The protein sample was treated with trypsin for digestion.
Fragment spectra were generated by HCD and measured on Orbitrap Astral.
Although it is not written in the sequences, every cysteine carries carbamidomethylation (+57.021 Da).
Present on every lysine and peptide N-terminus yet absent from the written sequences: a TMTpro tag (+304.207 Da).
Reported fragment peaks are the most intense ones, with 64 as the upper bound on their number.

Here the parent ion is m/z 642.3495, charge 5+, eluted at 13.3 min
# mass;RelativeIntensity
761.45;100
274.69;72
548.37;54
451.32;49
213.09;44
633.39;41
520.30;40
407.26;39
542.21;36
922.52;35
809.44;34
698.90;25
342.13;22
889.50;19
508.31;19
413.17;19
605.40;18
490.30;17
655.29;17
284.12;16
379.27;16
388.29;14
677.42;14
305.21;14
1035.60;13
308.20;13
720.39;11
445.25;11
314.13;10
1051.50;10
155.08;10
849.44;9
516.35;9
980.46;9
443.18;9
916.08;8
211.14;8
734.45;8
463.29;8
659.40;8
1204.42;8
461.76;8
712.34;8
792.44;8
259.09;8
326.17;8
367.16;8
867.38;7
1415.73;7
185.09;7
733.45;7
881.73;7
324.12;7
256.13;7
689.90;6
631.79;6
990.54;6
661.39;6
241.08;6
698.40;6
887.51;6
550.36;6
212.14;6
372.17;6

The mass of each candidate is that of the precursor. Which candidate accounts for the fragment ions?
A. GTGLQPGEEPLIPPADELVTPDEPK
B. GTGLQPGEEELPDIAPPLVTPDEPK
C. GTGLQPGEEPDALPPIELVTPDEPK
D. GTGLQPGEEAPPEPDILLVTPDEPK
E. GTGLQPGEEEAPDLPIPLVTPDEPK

Choice B, GTGLQPGEEELPDIAPPLVTPDEPK.

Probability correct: 0.99
Peaks accounted for: b5 (761.45) | y2 2+ (274.69) | y2 (548.37) | y1 (451.32) | internal PD (213.09) | b4 (633.39) | b3 (520.30) | internal PPLV (407.26) | internal PGEEE (542.21) | y10 2+ (698.90) | internal PDE (342.13) | y5 (889.50) | internal PPLVT (508.31) | internal PGEE (413.17) | a4 (605.40) | internal PGEEEL (655.29) | internal PGE (284.12) | y3 (677.42) | cleaved tag (305.21) | internal PPL (308.20) | y5 2+ (445.25) | internal TPD (314.13) | internal PG (155.08) | internal TPDE (443.18) | internal LP (211.14) | b2 (463.29) | y3-H2O (659.40) | y4 (792.44) | internal EE (259.09) | internal LPD (326.17) | b11 (1415.73) | internal PD-CO (185.09) | a5 (733.45) | internal PDE-H2O (324.12) | y10-H2O 2+ (689.90) | y6 (990.54) | internal EE-H2O (241.08) | internal EEL (372.17)